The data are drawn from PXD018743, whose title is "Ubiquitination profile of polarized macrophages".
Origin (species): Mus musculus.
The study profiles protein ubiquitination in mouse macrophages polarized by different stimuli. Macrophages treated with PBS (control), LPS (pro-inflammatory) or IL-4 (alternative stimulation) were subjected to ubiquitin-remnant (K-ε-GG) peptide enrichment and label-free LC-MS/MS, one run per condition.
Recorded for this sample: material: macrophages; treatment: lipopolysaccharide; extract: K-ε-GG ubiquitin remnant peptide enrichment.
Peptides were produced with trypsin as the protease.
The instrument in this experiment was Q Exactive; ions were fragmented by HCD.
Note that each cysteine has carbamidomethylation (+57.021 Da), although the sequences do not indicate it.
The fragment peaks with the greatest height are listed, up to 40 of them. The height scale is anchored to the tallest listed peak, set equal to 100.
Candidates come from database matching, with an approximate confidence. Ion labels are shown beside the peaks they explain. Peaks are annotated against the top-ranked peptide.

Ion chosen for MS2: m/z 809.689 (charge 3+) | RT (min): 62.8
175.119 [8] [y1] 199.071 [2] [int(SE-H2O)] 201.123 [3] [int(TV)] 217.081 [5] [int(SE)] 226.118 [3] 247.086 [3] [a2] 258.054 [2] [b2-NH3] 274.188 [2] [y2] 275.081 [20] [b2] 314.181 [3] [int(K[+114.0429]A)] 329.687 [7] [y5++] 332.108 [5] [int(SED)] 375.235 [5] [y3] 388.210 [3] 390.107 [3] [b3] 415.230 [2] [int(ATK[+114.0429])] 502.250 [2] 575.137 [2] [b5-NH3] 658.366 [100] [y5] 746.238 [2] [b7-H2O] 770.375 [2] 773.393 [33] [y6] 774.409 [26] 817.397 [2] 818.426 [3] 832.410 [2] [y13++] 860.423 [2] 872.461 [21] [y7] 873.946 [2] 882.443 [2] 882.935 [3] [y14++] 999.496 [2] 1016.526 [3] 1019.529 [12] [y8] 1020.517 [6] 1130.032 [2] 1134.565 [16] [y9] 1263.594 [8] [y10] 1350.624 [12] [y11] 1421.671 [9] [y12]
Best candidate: NCDSDATK[+114.0429]ASEDFVDPWTVR (confident)
Modifications: a diglycine remnant of ubiquitin on K8 | Bond coverage: 15 of 19